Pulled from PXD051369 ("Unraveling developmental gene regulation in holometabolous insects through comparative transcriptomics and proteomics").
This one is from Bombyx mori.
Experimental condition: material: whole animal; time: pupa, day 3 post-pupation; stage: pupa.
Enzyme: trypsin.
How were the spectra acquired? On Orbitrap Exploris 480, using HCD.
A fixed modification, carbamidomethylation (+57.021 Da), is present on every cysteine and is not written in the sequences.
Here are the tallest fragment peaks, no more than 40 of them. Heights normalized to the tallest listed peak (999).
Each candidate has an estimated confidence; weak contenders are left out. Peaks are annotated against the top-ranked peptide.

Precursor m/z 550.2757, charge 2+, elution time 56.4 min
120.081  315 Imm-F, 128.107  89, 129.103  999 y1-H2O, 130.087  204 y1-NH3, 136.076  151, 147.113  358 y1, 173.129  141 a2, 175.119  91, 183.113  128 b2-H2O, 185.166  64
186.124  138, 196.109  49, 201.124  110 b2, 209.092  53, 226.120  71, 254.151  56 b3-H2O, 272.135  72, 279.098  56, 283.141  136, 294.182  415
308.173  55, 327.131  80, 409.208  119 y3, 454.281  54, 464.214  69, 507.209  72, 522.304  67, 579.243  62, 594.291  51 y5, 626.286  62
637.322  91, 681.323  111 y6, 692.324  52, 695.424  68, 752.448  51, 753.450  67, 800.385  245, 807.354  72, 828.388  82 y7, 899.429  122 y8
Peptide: VTAFSGQFDK
ID confidence: 99%
Close rivals: none found
Monoisotopic mass: 1098.5346 Da
Precursor mass error: +2.1 ppm
Species: Bombyx mori
Observed mass: 1098.537 Da
Order not fixed by the main ion series: V1-T2, G6-Q7, F8-D9